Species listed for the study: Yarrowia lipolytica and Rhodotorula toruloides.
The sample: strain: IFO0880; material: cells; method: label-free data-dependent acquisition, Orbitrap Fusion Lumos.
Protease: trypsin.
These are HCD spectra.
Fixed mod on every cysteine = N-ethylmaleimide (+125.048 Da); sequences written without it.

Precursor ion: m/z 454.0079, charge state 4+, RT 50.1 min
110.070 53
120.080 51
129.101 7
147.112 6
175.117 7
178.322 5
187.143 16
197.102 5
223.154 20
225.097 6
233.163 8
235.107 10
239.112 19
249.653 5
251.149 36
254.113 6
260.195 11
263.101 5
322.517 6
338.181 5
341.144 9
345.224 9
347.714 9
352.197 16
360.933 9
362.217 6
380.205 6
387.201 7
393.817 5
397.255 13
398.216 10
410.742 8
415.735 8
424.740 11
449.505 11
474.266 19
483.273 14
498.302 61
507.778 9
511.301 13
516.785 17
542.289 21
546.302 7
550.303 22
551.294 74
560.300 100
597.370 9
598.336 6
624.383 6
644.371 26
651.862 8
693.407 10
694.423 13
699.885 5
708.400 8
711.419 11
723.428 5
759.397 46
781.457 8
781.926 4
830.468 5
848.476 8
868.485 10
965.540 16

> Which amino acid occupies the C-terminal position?
Lysine (K).

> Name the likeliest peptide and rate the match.
HLFLLSHPSSPVTHLK (prob. 99%)

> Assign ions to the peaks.
110.070 imm(H); 120.080 imm(F); 129.101 y1-H2O; 147.112 y1; 197.102 internal SH-CO; 223.154 a2; 225.097 internal SH; 239.112 internal TH; 249.653 y4++; 251.149 b2; 260.195 y2; 322.517 y9+++; 338.181 internal LSH; 347.714 y6++; 352.197 internal THL; 380.205 b3-H2O; 397.255 y3; 398.216 b3; 415.735 b7-H2O++; 424.740 b7++; 449.505 parent-H2O++++; 474.266 y9-H2O++; 483.273 y9++; 498.302 y4; 507.778 b9-H2O++; 511.301 b4; 516.785 b9++; 551.294 b10-H2O++; 560.300 b10++; 597.370 y5; 624.383 b5; 651.862 y12++; 693.407 b6-H2O; 694.423 y6; 699.885 b13-H2O++; 708.400 y13++; 711.419 b6; 781.457 y7; 781.926 y14++; 830.468 b7-H2O; 848.476 b7; 868.485 y8; 965.540 y9

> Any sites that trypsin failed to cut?
Zero missed sites.

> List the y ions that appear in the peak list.
y1, y2, y3, y4, y5, y6, y7, y8, y9, y12, y13 and y14.